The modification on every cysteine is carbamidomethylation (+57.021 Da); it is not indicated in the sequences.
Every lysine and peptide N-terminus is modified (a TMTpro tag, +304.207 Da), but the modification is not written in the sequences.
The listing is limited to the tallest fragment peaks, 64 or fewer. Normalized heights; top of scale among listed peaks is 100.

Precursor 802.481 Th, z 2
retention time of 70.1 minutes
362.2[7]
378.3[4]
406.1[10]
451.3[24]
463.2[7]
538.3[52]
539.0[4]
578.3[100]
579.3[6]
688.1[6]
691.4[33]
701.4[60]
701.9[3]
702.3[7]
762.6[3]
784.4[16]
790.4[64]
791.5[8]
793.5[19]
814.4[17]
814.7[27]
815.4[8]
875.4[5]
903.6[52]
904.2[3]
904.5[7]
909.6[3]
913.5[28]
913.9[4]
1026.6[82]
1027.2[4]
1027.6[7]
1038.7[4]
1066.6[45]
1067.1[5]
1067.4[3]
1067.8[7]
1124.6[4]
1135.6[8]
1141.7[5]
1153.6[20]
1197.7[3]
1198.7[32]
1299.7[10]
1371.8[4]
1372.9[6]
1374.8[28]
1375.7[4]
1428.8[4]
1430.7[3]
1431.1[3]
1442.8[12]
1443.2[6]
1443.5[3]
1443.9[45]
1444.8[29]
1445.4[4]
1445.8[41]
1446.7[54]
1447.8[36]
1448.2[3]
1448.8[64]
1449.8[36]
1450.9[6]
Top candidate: TGDIVLYSK (0.99)
Monoisotopic mass: 1602.9478 Da
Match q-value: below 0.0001
Source protein: Co-chaperonin GroES (groES, A0A291QE72)
Observed mass: 1602.947 Da
Interpreted peaks: 451.3 [y1 +K]; 538.3 [y2 +S]; 701.4 [y3 +Y]; 814.4 [y4 +L]; 913.5 [y5 +V]; 1026.6 [y6 +I]; 1141.7 [y7 +D]; 1198.7 [y8 +G]; 406.1 [b1 +T]; 463.2 [b2 +G]; 578.3 [b3 +D]; 691.4 [b4 +I]; 790.4 [b5 +V]; 903.6 [b6 +L]; 1066.6 [b7 +Y]; 1153.6 [b8 +S]; 1124.6 [y7-NH3]; 1135.6 [b8-H2O]; 378.3 [a1]; 793.5 [precursor-H2O 2+]; 579.3 [b3 M+1]; 791.5 [b5 M+1]

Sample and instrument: Sample source (organism): Streptomyces formicae. Sample details: material: whole-cell biomass; medium: SFM agar; time: 5 days growth. Digestion was done with trypsin. Acquired on Orbitrap Eclipse with CID. Expect fragment mass errors of up to 0.5 m/z.